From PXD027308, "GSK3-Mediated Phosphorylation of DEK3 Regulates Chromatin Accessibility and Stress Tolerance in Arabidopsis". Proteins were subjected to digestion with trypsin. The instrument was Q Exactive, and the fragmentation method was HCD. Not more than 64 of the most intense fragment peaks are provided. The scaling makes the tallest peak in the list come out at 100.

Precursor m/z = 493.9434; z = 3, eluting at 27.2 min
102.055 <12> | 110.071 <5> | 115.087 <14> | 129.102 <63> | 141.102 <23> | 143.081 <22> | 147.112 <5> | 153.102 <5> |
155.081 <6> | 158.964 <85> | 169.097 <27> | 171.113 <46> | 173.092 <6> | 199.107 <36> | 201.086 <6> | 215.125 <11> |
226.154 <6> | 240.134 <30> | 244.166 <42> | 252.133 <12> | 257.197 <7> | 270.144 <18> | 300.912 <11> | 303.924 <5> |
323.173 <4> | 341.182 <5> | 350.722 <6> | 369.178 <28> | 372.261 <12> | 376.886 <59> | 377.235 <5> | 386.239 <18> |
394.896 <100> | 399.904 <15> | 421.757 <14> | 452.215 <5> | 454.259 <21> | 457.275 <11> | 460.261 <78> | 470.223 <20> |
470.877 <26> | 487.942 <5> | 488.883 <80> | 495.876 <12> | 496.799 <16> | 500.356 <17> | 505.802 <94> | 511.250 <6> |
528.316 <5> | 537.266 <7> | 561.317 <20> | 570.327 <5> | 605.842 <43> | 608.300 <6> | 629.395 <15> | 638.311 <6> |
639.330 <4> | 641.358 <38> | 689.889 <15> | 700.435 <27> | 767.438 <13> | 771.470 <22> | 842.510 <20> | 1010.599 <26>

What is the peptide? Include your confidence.
1. TPAAEPAAAAEKKPK - very strong

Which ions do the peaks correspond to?
imm(E) = 102.06; internal AA-CO = 115.09; y1-H2O = 129.10; internal PA-CO = 141.10; internal AA = 143.08; y1 = 147.11; internal PA = 169.10; a2 = 171.11; internal AE-CO = 173.09; b2 = 199.11; internal AE = 201.09; y2-H2O = 226.15; internal PAA = 240.13; y2 = 244.17; b3-H2O = 252.13; internal KK = 257.20; b3 = 270.14; b4-H2O = 323.17; b4 = 341.18; y6^2 = 350.72; internal PAAE = 369.18; y3 = 372.26; y7-H2O^2 = 377.24; y7^2 = 386.24; y8^2 = 421.76; b5-H2O = 452.22; y9^2 = 457.28; y14^3 = 460.26; b5 = 470.22; precursor-H2O^3 = 487.94; y10-H2O^2 = 496.80; y4 = 500.36; y10^2 = 505.80; internal PAAAAE = 511.25; internal PAAEPA = 537.27; y11-H2O^2 = 561.32; y11^2 = 570.33; y12^2 = 605.84; y5 = 629.40; b7 = 638.31; y13^2 = 641.36; y14^2 = 689.89; y6 = 700.44; y7 = 771.47; y8 = 842.51; y10 = 1010.60